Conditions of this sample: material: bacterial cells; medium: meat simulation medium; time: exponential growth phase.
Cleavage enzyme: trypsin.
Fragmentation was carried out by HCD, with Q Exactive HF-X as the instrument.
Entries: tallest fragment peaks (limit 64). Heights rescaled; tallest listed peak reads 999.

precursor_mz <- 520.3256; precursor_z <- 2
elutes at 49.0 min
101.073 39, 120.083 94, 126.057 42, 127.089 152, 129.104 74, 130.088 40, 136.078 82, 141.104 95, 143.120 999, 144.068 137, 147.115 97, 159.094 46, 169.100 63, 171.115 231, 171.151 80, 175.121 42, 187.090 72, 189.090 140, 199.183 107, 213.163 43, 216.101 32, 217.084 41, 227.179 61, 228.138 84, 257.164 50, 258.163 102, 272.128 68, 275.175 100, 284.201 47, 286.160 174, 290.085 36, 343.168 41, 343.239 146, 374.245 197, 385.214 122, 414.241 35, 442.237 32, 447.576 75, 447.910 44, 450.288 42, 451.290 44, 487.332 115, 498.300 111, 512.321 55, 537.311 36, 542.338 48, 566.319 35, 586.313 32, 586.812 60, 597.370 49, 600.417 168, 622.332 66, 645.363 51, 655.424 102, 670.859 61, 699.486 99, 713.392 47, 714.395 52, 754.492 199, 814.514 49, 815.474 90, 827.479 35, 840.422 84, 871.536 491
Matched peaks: 147.12 [y1+ +K], 343.24 [y3+ +PV], 542.34 [y5+ +AQ], 655.42 [y6+ +L], 754.49 [y7+ +V], 286.16 [b2+ +VW], 129.10 [y1-H2O+], 130.09 [y1-NH3+], 258.16 [a2+], 101.07 [immonium Q], 159.09 [immonium W]
Ranked matches: {"VWVLAQPVK": 0.98}
Mods: none; Calculated monoisotopic mass: 1038.6226 Da; Precursor mass error: +13.5 ppm; Cleavages seen: 5 of 8; Protein match: histidine kinase (walK, A0A1D2K437); Location: 156-164; Organism: Brochothrix thermosphacta; Measured neutral mass: 1038.637 Da
Probable second peptide in the scan: GIGDVLIVQK/2 at m/z 521.33, with 171.12 [b2+], 228.14 [b3+], 275.18 [y2+], 343.17 [b4+], 374.25 [y3+], 442.24 [b5+], 487.33 [y4+], 600.42 [y5+], 699.49 [y6+], 814.51 [y7+], 871.54 [y8+]